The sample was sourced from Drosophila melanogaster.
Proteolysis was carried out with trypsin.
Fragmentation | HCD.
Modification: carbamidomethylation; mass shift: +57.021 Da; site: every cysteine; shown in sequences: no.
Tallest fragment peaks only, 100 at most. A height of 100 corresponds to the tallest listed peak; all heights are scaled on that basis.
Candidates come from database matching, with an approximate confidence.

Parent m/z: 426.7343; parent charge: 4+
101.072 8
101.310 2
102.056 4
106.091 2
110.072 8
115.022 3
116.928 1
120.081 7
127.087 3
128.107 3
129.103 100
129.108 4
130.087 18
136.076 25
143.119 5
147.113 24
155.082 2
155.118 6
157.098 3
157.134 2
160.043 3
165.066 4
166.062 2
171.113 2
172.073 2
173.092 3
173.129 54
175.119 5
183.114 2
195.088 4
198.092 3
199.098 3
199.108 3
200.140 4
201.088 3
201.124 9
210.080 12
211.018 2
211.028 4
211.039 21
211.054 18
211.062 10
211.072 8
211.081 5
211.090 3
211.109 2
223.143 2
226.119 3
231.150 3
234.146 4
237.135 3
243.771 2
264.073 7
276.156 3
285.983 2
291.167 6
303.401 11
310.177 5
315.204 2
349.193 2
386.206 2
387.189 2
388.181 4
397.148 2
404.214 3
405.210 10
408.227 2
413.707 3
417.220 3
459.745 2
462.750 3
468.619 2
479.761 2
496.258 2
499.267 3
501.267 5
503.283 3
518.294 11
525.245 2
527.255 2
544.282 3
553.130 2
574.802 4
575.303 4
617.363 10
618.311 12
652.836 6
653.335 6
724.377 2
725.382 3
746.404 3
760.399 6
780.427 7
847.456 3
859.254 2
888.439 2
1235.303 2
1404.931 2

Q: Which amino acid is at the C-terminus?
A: Lysine, i.e. K.

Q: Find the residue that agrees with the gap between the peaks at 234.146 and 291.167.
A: A gap of 57.021 fits glycine (G), residue mass 57.021.

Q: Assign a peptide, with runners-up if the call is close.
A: TVAKKDGSHYVINGSK (99%)

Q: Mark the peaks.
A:
y1-H2O+	129.103
a2+	173.129
Y immonium	136.076
y1+	147.113
y1-NH3+	130.087
y5+	518.294
y4+	405.210
y6+	617.363
b2+	201.124
H immonium	110.072
y7+	780.427
y12++ isotope	653.335
y3+	291.167
y12++	652.836
y5-NH3+	501.267
y4-NH3+	388.181
y2+	234.146
b10++	544.282
b9++	462.750
internal-DGSH	397.148
b2-H2O+	183.114
Probable second peptide in the scan: KFGPTKDVQEK/3 at m/z 426.24, with y2+ 276.156, y3+ 404.214, y4+ 503.283, y5+ 618.311, y6+ 746.404, y7+ 847.456